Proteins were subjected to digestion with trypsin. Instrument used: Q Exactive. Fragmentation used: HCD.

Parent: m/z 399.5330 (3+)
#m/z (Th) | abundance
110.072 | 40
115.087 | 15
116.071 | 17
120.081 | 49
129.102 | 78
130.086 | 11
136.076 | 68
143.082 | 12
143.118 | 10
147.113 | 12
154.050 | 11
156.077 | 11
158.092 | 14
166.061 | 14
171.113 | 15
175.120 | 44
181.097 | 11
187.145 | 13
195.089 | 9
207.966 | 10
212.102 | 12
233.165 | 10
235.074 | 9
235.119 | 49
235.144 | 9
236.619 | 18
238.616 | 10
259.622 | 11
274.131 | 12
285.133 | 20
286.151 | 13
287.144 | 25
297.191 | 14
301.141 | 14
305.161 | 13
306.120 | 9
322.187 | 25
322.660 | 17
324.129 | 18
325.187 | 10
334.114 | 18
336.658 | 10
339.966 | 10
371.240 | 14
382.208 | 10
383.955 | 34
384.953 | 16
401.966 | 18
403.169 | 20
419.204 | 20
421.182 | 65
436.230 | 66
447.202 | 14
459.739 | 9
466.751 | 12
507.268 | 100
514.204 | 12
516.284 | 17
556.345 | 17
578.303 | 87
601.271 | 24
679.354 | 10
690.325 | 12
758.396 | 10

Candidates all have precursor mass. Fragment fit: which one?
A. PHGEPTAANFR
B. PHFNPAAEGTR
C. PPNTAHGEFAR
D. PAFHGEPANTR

Option A, PHGEPTAANFR. Matched b and y ions by option: 10 for A, 2 for B, 1 for C and 1 for D.

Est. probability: 99%
Fragment annotation:
507.268 y4
578.303 y5
436.230 y3
421.182 b4
120.081 imm F
235.119 b2
175.120 y1
110.072 imm H
322.187 y2
601.271 b6-H2O
419.204 y3-NH3
403.169 b4-H2O
324.129 internal-HGE
115.087 internal-AA-CO
158.092 y1-NH3
301.141 b6-H2O²⁺
305.161 y2-NH3
274.131 b3-H2O
690.325 b7
143.082 internal-AA
259.622 b5²⁺
758.396 y7-H2O
336.658 b7-H2O²⁺
679.354 y6
306.120 internal-HGE-H2O
195.089 internal-HG